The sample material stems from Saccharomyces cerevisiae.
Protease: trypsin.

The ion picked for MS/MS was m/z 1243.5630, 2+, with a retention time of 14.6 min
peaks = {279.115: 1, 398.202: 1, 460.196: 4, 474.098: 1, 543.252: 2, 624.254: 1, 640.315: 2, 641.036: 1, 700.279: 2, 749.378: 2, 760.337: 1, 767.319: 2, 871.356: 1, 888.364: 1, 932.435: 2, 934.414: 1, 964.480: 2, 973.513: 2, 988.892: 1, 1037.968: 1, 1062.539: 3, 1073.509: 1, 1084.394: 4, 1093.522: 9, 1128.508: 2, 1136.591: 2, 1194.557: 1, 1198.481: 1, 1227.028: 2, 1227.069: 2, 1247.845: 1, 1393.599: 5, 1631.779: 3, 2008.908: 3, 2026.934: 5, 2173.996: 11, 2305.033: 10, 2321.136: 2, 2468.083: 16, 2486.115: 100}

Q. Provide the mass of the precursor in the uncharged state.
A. Taking the proton mass 1.00728 off the m/z and then multiplying by 2 gives 2485.111 Da.

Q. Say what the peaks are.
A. y3 (460.196), y6 (767.319), y9 (1084.394), y12 (1393.599), y19++ (1128.508), b6 (749.378), b8 (964.480), b9 (1093.522), b17++ (932.435), b18 (2026.934), b19 (2173.996), b20 (2305.033), b18-H2O (2008.908), precursor (2486.115)

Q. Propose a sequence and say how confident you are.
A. {"TELNYKNTEPVLDSDGSYFMY": "firm, 99%"}

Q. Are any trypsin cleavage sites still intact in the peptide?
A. Yes, 1; the enzyme did not cut after K6.